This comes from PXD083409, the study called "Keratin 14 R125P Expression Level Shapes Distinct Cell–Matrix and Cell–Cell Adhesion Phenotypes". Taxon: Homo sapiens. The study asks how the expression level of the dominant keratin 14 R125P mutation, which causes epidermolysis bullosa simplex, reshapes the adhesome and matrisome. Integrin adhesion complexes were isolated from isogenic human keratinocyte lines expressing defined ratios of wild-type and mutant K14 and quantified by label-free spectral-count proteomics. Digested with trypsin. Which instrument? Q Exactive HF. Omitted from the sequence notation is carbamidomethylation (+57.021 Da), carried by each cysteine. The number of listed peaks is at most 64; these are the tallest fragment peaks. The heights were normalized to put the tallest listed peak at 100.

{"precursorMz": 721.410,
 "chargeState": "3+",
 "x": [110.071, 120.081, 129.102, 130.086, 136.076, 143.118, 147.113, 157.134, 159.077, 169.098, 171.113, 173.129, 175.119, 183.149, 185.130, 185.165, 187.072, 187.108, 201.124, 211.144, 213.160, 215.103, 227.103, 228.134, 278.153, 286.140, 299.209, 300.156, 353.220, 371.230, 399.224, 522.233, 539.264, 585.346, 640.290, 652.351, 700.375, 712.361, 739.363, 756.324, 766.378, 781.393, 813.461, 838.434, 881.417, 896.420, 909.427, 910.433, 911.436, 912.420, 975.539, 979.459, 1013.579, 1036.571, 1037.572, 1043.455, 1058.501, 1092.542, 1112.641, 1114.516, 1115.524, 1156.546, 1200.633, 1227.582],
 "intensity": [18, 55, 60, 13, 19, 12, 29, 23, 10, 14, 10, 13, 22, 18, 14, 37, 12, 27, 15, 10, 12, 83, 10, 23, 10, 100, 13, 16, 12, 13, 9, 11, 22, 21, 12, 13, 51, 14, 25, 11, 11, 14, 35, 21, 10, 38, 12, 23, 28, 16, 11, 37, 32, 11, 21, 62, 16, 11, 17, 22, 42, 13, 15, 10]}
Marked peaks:
mz,ion
147.113,y1 +K
585.346,y6
700.375,y7 +N[Deamidated]
813.461,y8 +I
1013.579,y10 +SL
1112.641,y11 +V
975.539,y19²⁺
213.160,b2 +IV
129.102,y1-H2O
130.086,y1-NH3
201.124,y2-NH3
185.165,a2
Matches:
- IVPLENGEVVVSLIN[Deamidated]GRPGAK [high]
Modifications: deamidation on N15
Share of listed intensity explained: 23%
Bond coverage: 7 of 20
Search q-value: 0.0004
Taxon: Homo sapiens
Neutral mass: 2161.208 Da
Order taken from the database: I1-V2, P3-V10, S12-L13, G16-A20